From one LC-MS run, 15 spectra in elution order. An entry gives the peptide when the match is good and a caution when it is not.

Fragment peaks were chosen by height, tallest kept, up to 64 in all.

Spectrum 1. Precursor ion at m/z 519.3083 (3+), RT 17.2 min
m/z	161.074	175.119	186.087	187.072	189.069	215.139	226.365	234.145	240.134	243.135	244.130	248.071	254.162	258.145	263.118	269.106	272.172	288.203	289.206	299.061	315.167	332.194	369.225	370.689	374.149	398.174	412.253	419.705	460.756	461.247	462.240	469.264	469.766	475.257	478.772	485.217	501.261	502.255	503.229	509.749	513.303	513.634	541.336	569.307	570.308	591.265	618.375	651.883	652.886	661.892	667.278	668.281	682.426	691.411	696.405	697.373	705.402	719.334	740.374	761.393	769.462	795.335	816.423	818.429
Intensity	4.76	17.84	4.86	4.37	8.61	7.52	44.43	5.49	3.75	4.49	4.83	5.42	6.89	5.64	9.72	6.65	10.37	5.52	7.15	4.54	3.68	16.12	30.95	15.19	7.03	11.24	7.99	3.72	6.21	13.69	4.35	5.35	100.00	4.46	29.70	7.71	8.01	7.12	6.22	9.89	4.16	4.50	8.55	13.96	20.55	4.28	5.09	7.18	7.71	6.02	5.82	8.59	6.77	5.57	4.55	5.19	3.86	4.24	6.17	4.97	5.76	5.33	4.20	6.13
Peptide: PRPPRPLPVAPGSSK
Confidence in the match: 0.40
Precursor neutral mass: 1554.903 Da
Peak annotations: y2 = 234.145, b2 = 254.162, y5 = 475.257, precursor-18^3+ = 513.303, precursor-17^3+ = 513.634, b10^2+ = 541.336, b12^2+ = 618.375, y13^2+ = 651.883, b13-18^2+ = 652.886, b13^2+ = 661.892, b14-18^2+ = 696.405, b14^2+ = 705.402

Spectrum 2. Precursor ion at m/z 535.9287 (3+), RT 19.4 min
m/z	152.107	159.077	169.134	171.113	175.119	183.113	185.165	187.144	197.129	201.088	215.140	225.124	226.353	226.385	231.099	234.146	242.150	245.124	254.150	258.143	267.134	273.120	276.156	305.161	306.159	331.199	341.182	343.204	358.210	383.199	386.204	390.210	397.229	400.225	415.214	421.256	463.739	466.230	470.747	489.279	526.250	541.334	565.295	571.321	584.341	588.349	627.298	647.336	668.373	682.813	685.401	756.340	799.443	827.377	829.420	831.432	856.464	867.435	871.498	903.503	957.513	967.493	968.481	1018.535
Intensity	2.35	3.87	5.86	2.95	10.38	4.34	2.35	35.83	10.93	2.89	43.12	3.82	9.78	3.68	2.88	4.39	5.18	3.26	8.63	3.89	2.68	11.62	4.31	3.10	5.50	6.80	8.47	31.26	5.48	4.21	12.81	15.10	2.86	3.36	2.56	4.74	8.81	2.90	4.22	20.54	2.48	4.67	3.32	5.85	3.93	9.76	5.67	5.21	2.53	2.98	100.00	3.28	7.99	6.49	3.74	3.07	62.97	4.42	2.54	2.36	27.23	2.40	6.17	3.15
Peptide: LQC(cam)GEN(deam)GPAHPLPSK
Confidence in the match: 0.60
Precursor neutral mass: 1604.764 Da
Peak annotations: b2-17 = 225.124, y2 = 234.146, b2 = 242.150, y3 = 331.199, y5 = 541.334, y11-18^2+ = 565.295, y13^2+ = 682.813, y9 = 903.503, y10 = 1018.535

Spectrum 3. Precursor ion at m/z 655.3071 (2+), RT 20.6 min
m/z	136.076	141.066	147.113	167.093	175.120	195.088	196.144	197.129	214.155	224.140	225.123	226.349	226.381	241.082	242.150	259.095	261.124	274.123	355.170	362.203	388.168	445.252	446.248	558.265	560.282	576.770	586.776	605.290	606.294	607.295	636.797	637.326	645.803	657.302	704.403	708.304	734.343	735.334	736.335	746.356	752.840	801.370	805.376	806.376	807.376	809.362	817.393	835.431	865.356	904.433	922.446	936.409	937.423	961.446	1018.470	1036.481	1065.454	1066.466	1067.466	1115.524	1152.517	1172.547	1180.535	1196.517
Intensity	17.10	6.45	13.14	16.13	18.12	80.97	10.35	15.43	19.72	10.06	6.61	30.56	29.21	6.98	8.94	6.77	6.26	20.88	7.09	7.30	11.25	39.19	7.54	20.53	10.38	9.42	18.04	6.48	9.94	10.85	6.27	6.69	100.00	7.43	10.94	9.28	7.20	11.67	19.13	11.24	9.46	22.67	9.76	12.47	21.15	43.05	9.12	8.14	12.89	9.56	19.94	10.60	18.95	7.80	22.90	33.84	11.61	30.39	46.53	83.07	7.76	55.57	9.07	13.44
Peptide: HGPGGSAWDGVGGR
Confidence in the match: 0.99
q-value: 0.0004 | Protein's organism: Homo sapiens | Precursor neutral mass: 1308.600 Da
Peak annotations: a2 = 167.093, y1 = 175.120, b2 = 195.088, b5-18 = 388.168, y5 = 445.252, y12^2+ = 558.265, y6 = 560.282, y13^2+ = 586.776, y7 = 746.356, y8 = 817.393, b9 = 865.356, y9 = 904.433, y10 = 961.446, y11 = 1018.470, y12 = 1115.524, y13 = 1172.547

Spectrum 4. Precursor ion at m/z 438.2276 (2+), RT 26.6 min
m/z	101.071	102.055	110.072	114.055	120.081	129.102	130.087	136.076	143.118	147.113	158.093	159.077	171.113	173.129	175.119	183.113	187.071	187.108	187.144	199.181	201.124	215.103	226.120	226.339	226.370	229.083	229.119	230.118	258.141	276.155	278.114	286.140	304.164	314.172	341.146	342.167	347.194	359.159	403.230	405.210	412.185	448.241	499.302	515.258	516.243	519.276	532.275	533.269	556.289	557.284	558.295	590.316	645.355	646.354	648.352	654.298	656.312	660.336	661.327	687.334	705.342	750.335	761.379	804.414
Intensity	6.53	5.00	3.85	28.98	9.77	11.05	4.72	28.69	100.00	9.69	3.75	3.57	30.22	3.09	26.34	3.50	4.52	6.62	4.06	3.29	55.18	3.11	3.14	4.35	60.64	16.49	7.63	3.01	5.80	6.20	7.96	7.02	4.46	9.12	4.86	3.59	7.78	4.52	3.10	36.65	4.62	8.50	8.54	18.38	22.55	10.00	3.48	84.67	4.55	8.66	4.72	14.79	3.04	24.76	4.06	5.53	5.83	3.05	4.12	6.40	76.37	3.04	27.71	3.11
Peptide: AVDAATAEK
Confidence in the match: 0.99
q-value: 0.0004 | Protein's organism: Streptococcus sp. | Precursor neutral mass: 874.441 Da
Peak annotations: Imm-E = 102.055, y1-18 = 129.102, y1-17 = 130.087, a2 = 143.118, y1 = 147.113, b2 = 171.113, y2 = 276.155, b3 = 286.140, y3 = 347.194, int DAAT = 359.159, y4 = 448.241, y5 = 519.276, y6 = 590.316, y7-18 = 687.334, y7 = 705.342, y8 = 804.414

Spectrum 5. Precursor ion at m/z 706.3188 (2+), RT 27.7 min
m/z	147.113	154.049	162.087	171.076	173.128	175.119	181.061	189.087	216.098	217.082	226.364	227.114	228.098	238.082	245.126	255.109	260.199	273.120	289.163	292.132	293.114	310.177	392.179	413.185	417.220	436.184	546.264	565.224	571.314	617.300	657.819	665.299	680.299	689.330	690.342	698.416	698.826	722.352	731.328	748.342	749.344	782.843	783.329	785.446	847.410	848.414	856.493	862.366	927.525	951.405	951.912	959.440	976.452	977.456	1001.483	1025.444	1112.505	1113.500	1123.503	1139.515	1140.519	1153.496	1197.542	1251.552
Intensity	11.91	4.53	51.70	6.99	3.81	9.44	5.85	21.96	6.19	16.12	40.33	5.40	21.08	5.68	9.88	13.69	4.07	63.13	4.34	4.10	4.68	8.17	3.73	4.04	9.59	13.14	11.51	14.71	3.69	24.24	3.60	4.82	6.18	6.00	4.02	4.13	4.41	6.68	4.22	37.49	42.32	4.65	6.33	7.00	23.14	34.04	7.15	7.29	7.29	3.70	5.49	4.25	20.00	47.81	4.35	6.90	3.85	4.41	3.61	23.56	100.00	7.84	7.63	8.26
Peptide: (cam)-SQYEVMAEQNR
Confidence in the match: 0.75
Precursor neutral mass: 1410.623 Da
Peak annotations: y1 = 175.119, a2 = 245.126, b2-18 = 255.109, b2 = 273.120, y2 = 289.163, int YEV = 392.179, y3 = 417.220, b3 = 436.184, y4 = 546.264, b4 = 565.224, y5 = 617.300, y6 = 748.342, y7 = 847.410, y8 = 976.452, y9 = 1139.515

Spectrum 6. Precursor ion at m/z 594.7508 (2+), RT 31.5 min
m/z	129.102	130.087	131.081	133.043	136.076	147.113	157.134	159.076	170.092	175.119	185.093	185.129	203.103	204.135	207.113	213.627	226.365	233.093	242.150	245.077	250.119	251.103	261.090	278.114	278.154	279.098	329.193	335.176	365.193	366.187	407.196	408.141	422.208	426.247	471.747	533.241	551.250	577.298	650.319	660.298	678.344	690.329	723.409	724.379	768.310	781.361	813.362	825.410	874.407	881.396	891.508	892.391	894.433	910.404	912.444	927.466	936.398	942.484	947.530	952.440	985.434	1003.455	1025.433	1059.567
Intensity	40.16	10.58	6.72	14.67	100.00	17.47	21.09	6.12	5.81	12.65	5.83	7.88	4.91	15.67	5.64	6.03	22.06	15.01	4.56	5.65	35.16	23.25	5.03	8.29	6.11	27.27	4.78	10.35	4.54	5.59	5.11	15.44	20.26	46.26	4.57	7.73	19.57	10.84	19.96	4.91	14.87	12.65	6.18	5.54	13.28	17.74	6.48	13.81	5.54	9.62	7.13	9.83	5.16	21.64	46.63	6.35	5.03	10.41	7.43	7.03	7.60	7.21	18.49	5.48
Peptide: YDEMVESM(cam)K
Confidence in the match: 0.65
Other candidates: YDEMVE(cam)SMK, 0.10
The doubt is over which residue is modified.
Precursor neutral mass: 1187.487 Da
Peak annotations (top candidate): y1-18 = 129.102, y1-17 = 130.087, Imm-Y = 136.076, y1 = 147.113, a2 = 251.103, b2-18 = 261.090, b2 = 279.098, y2 = 335.176, b3 = 408.141, y3 = 422.208, y4-18 = 533.241, y4 = 551.250, y5 = 650.319, y6 = 781.361, y7-18 = 892.391, y7 = 910.404, y8 = 1025.433

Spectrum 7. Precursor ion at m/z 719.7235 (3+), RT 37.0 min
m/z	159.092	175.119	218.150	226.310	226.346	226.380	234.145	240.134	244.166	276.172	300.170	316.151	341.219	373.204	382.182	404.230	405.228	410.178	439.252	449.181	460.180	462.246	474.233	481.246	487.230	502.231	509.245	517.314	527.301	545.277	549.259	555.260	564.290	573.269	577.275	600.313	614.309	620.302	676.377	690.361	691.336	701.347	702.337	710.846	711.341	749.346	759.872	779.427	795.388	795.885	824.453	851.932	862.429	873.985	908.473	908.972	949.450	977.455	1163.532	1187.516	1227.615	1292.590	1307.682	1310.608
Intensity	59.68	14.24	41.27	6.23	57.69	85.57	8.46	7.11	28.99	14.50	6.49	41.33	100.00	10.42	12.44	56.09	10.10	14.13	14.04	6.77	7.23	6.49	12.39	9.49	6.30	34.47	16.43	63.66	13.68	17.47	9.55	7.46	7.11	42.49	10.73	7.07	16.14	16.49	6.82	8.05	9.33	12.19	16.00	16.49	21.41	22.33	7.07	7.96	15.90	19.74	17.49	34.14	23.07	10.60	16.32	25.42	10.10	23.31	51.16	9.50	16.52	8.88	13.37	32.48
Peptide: GSQHVSGDASRPLPEALLPPK as its M+1 isotope
Confidence in the match: 0.85
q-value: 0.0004 | Protein's organism: Homo sapiens | Precursor neutral mass: 2156.149 Da (M+1 peak)
Peak annotations: y2 = 244.166, y3 = 341.219, a4 = 382.182, b4 = 410.178, b5 = 509.245, b15^2+ = 759.872, b16^2+ = 795.388, b16^2+ isotope = 795.885, y16^2+ = 824.453, b17^2+ = 851.932, y17^2+ = 873.985, b18^2+ = 908.473, b18^2+ isotope = 908.972

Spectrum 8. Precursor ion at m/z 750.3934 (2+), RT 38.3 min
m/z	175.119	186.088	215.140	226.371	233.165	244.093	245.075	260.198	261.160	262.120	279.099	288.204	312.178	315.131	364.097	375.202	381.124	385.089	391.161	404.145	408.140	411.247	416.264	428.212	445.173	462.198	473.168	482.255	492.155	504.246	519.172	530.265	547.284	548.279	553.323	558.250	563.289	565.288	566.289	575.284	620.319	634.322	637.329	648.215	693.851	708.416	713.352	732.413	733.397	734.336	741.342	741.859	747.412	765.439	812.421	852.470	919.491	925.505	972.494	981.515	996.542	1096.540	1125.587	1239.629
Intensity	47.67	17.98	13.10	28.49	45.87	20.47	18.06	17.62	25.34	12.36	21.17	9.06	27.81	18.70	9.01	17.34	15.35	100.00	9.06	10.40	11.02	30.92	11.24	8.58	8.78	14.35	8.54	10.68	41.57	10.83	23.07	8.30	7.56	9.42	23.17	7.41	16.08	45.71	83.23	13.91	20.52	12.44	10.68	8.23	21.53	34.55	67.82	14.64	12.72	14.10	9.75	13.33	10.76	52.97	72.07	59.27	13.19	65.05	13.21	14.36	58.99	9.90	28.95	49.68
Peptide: IFNEALVC(cam)HQIR
Confidence in the match: 0.99
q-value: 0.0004 | Protein's organism: Homo sapiens | Precursor neutral mass: 1498.772 Da
Peak annotations: y1 = 175.119, a2 = 233.165, b2 = 261.160, y2 = 288.204, int NEA = 315.131, b3 = 375.202, int FNE = 391.161, y3 = 416.264, int NEAL = 428.212, int FNEA = 462.198, b4 = 504.246, y4 = 553.323, b5 = 575.284, y10^2+ = 620.319, y11^2+ = 693.851, y5 = 713.352, y6 = 812.421, y7 = 925.505, y8 = 996.542, y9 = 1125.587, y10 = 1239.629

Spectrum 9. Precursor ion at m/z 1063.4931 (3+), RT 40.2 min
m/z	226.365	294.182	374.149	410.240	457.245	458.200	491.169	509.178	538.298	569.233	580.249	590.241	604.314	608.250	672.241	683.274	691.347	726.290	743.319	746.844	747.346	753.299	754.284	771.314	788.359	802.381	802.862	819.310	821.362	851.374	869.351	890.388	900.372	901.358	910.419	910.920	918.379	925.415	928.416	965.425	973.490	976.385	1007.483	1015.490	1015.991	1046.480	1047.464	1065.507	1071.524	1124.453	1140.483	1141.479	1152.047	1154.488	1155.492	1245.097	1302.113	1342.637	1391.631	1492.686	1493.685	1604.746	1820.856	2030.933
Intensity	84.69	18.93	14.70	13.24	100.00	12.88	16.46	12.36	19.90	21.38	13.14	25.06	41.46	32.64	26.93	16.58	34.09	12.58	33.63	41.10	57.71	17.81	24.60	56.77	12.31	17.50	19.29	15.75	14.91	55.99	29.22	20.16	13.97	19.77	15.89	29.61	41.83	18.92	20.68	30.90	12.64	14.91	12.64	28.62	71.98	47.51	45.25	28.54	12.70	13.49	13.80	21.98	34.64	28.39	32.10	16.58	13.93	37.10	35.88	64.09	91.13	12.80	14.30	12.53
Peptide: QTNNQNWGSQPIAQQPLQ(deam)GGDHSGNYGYK
Confidence in the match: 0.35
Other candidates: QTNNQNWGSQPIAQQ(deam)PLQGGDHSGNYGYK, 0.25; QTNNQNWGSQPIAQ(deam)QPLQGGDHSGNYGYK, 0.25
The doubt is over which residue is modified.
Protein's organism: Homo sapiens | Precursor neutral mass: 3187.457 Da
Peak annotations (top candidate): int QPIA = 410.240, b4 = 458.200, b5-17 = 569.233, b6-17 = 683.274, y14^2+ = 747.346, y7 = 788.359, y15-18^2+ = 802.381, y15-17^2+ = 802.862, b7-17 = 869.351, y17^2+ = 910.920, y8 = 925.415, y19-17^2+ = 1007.483, y19^2+ = 1015.991, y20-17^2+ = 1071.524, b10-18 = 1140.483, b10-17 = 1141.479, y22^2+ = 1152.047, y11 = 1154.488, y11 isotope = 1155.492, y23^2+ = 1245.097, y24^2+ = 1302.113, y14 = 1493.685, y17 = 1820.856, y19 = 2030.933

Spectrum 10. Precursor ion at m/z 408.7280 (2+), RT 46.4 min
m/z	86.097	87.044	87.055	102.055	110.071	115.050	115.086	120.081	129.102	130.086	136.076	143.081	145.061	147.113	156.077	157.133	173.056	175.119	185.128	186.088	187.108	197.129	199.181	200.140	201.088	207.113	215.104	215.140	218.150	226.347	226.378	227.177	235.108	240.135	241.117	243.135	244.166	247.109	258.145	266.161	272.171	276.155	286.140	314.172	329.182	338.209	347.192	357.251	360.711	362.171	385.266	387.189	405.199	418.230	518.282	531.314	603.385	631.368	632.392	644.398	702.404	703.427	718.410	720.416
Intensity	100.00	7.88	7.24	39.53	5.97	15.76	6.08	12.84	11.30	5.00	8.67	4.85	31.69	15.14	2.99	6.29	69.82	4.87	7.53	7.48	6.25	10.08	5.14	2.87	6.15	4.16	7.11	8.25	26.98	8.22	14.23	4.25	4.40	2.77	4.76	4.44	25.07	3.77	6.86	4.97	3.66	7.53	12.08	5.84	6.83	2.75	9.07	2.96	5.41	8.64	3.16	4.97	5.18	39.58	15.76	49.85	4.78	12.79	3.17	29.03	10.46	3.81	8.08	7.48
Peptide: NALLEQ(deam)K
Confidence in the match: 0.98
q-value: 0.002 | Protein's organism: Homo sapiens | Precursor neutral mass: 815.441 Da
Peak annotations: Imm-L/I = 86.097, a1 = 87.055, Imm-E = 102.055, y1-18 = 129.102, y1-17 = 130.086, y1 = 147.113, b2 = 186.088, y2-18 = 258.145, y2 = 276.155, y3-18 = 387.189, y3 = 405.199, y4 = 518.282, y5 = 631.368, y6 = 702.404

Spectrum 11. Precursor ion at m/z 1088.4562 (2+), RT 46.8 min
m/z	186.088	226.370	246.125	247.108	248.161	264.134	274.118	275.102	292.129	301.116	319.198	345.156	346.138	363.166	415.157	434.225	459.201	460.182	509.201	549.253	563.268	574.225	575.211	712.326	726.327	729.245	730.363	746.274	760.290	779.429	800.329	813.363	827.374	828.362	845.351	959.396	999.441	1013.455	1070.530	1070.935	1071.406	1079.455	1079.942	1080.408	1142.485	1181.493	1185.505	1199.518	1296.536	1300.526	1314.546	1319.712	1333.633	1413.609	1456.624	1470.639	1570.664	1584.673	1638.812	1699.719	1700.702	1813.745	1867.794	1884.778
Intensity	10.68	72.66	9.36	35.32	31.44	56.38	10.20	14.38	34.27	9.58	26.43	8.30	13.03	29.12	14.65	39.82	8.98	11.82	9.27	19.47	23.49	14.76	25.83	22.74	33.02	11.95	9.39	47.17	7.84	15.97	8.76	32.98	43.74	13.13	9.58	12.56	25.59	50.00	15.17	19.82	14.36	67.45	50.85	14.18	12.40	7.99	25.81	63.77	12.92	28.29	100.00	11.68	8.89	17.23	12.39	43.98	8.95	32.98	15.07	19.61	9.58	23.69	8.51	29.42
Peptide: no peptide assigned
Precursor neutral mass: 2174.898 Da

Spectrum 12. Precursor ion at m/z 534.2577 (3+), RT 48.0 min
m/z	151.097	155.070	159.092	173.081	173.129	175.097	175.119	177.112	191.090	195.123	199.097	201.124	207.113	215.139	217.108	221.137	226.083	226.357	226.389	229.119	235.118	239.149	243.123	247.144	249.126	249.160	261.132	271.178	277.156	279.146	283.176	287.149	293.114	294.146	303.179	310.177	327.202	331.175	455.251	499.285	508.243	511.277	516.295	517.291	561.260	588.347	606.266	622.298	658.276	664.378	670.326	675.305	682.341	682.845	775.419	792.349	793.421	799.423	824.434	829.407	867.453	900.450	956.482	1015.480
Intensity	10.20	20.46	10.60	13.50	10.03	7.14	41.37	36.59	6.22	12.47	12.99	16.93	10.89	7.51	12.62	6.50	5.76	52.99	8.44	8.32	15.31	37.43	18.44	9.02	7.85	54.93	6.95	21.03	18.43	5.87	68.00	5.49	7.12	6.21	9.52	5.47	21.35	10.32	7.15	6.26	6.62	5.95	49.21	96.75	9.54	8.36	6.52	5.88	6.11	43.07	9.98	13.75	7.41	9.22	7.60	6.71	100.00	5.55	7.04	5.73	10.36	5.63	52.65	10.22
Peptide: ENIDIDAFDKEYK as its M+1 isotope
Confidence in the match: 0.85
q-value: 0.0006 | Protein's organism: Homo sapiens | Precursor neutral mass: 1599.751 Da (M+1 peak)
Peak annotations: b2-18 = 226.083, y2 = 310.177, y8^2+ = 508.243, y10^2+ = 622.298, y11-17^2+ = 670.326, y5 = 682.341, y6 = 829.407, y7 = 900.450, y8 = 1015.480

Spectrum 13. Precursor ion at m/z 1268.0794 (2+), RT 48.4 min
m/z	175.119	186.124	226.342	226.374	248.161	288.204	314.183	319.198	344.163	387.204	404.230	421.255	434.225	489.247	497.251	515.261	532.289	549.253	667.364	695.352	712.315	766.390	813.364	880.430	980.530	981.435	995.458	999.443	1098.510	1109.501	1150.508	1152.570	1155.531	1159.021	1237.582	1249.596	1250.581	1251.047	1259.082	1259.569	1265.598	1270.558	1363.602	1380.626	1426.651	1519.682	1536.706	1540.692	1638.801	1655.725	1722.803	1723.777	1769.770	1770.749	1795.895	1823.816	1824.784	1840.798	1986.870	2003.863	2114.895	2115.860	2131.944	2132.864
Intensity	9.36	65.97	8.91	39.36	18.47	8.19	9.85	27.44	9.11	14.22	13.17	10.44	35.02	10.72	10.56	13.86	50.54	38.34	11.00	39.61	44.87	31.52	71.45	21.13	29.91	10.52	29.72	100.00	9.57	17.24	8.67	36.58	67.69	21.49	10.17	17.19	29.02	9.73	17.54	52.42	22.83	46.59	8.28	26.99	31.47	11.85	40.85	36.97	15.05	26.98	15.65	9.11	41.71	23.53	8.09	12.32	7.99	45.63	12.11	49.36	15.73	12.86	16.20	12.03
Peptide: (cam)-AFKQYANDNGVDGVWTYDDATK
Confidence in the match: 0.40
Other candidates: AFK(cam)QYANDNGVDGVWTYDDATK, 0.35
The doubt is over which residue is modified.
Precursor neutral mass: 2534.144 Da
Peak annotations (top candidate): y2 = 248.161, y3 = 319.198, b3-17 = 387.204, b3 = 404.230, y4 = 434.225, b4-17 = 515.261, b4 = 532.289, y5 = 549.253, b5 = 695.352, y6 = 712.315, b6 = 766.390, y7 = 813.364, b7 = 880.430, y8-18 = 981.435, b8 = 995.458, y8 = 999.443, y9 = 1098.510, b9 = 1109.501, y10 = 1155.531, precursor-18^2+ = 1259.082, precursor-17^2+ = 1259.569, b11 = 1265.598, y11 = 1270.558, b12-17 = 1363.602, b12 = 1380.626, y13 = 1426.651, b14-17 = 1519.682, b14 = 1536.706, y14 = 1540.692, y15 = 1655.725, b15 = 1722.803, y16 = 1769.770, y17 = 1840.798, y18 = 2003.863, y19-17 = 2114.895

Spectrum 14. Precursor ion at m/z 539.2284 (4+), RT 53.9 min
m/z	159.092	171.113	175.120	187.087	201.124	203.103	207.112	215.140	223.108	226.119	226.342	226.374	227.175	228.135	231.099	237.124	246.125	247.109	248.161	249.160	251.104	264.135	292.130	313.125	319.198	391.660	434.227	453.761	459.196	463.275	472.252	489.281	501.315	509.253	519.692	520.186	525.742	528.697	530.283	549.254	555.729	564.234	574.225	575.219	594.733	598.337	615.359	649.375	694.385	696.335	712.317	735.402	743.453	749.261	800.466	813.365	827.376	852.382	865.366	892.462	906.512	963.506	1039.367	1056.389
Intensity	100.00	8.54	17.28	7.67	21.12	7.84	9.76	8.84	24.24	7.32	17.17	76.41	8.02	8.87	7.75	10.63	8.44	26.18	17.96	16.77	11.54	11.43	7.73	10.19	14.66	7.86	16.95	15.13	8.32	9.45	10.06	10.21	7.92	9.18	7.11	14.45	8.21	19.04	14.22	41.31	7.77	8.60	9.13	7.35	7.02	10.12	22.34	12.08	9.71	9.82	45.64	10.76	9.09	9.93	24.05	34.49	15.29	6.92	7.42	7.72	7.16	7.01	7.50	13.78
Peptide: QYANDNGVDGVWTYDDATK with a sodium ion in place of a proton (+21.982 Da); the site is not settled
Confidence in the match: 0.40
Precursor neutral mass: 2152.884 Da
Peak annotations: Imm-W = 159.092, y2 = 248.161, a2 = 264.135, b2 = 292.130, y3 = 319.198, y4 = 434.227, b4-18 = 459.196, y5 = 549.254, b5-18 = 574.225, y6 = 712.317, y7 = 813.365, b10-17 = 1039.367

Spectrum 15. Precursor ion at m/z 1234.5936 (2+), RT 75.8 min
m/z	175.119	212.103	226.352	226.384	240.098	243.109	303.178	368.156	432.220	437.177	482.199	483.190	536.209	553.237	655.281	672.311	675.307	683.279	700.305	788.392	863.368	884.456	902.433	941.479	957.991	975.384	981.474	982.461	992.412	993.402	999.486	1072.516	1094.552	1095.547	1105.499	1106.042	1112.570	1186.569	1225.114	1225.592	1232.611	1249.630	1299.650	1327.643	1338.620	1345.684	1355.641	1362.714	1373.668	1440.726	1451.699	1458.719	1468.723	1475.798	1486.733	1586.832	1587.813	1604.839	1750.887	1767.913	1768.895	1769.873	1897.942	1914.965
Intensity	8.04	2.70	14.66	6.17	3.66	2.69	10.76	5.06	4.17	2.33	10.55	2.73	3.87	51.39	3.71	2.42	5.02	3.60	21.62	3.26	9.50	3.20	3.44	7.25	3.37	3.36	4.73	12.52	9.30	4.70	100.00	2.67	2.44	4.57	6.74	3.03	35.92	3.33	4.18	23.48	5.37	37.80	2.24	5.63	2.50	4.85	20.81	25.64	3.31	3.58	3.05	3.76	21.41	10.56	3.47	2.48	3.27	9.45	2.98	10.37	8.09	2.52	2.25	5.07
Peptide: unidentified
Precursor neutral mass: 2467.173 Da

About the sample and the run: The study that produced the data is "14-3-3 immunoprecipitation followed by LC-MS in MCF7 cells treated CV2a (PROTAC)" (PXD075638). Source organism: Homo sapiens. Digestion: trypsin. Note that the data were acquired on Orbitrap Exploris 480 with HCD fragmentation.